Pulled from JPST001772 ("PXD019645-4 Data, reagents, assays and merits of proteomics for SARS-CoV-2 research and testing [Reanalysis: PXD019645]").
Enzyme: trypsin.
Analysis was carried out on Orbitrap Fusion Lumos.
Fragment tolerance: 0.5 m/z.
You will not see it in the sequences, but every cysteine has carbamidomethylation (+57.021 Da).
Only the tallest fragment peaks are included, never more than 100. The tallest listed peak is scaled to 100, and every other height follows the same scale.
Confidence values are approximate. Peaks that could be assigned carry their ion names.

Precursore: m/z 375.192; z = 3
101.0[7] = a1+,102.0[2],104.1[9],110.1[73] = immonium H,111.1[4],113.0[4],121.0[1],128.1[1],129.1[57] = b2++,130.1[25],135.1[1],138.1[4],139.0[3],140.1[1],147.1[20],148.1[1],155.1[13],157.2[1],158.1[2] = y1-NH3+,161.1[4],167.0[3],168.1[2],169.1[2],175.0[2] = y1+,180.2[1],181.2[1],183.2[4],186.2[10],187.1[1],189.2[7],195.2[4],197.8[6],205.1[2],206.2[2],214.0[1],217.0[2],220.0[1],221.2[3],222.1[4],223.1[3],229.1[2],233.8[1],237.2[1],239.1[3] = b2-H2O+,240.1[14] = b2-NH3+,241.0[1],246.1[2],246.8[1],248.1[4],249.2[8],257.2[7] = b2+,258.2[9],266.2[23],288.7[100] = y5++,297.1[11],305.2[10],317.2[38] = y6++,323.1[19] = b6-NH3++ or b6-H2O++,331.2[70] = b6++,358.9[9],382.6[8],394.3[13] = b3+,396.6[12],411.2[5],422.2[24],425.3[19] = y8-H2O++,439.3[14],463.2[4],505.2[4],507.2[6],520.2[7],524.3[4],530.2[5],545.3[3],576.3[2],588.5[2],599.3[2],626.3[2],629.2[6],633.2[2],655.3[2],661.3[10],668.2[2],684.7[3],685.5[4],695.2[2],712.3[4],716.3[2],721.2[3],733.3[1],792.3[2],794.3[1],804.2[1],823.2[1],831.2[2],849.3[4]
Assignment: QQHPGNSSIR
Confidence: tentative
Runners-up: HQKIHM[+15.9949]GEK - doubtful
The evidence is split between these peptides.
Precursor neutral mass: 1122.554 Da